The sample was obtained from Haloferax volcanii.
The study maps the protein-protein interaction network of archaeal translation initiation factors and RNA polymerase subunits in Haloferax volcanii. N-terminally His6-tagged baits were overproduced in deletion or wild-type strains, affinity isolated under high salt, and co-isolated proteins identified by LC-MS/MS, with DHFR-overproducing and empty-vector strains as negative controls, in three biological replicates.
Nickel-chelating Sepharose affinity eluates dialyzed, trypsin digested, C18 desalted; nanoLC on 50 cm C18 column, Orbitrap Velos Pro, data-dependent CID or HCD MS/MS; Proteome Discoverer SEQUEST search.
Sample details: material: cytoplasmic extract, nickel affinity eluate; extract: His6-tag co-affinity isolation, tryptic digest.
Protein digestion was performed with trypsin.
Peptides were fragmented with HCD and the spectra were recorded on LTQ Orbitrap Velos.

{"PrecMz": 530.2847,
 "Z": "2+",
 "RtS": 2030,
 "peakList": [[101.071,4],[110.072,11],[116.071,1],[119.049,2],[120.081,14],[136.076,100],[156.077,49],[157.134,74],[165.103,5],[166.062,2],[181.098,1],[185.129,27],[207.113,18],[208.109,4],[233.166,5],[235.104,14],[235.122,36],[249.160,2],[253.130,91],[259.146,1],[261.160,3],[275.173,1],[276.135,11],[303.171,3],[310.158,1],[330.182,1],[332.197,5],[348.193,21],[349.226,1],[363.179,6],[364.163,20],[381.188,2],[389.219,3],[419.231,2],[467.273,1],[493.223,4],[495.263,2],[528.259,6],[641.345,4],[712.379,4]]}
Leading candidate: AGENRLAVMV
How sure: 0.30
Other candidates: none
Fragment ions: y3 (348.193); b5 (528.259); b6 (641.345); b7 (712.379); a2 (101.071); y4 (419.231)